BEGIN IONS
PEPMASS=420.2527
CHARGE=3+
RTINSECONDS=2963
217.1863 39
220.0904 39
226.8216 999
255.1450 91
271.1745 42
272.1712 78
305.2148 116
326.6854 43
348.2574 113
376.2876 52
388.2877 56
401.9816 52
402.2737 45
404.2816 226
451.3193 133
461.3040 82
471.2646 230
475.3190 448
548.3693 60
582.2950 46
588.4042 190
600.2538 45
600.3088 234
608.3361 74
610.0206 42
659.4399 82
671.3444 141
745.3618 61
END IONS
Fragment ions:
- y2-NH3, 255.15
- y2, 272.17
- tag ion, 305.21
- a1, 376.29
- b1, 404.28
- y4, 471.26
- b2, 475.32
- y5-H2O, 582.30
- b3, 588.40
- y5, 600.31
- b4, 659.44
- y6, 671.34
Putative peptide: (+304.21)-VALAEAQPR
How sure: 99%
Formula: C49[13C]7H96N14[15N]2O16
Theoretical neutral mass: 1257.7366 Da
Share of listed intensity explained: 50%
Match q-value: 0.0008
Measured neutral mass: 1257.736 Da

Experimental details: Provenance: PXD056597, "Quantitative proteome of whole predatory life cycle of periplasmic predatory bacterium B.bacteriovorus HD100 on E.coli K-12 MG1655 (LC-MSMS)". Sample origin: Bdellovibrio bacteriovorus HD100. Conditions of this sample: strain: HD100 and K-12 MG1655; material: cell pellet; genotype: wild type; medium: Ca/HEPES buffer. Proteins were proteolysed with trypsin. What were the spectra measured on? Orbitrap Fusion Lumos.